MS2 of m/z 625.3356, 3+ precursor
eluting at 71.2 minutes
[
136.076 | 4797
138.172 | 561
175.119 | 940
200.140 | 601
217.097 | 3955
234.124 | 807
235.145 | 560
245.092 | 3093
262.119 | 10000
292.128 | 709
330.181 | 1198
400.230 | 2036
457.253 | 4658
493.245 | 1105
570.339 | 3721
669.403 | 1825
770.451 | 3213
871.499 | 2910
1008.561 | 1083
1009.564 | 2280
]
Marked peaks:
* 175.119 = y1 +R
* 400.230 = y4 +PAG
* 457.253 = y5 +G
* 570.339 = y6 +I
* 669.403 = y7 +V
* 770.451 = y8 +T
* 871.499 = y9 +T
* 1008.561 = y10 +H
* 262.119 = b2 +FN
* 245.092 = b2-NH3
* 493.245 = b8-H2O++
* 234.124 = a2
* 292.128 = internal-YQ
* 136.076 = Imm-Y
Sequences that fit: {"FNLYQSLHTTVIGPAGR": "near certain"}
PTMs: none | Mass error: +0.2 ppm | Intensity explained: 82% | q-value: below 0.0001

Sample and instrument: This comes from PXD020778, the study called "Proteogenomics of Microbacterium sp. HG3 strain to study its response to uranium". Biological source: Microbacterium sp. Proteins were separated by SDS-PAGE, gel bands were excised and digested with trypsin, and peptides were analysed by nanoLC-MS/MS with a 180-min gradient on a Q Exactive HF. Sample details: strain: HG3. Enzyme: trypsin. Spectra from Q Exactive HF.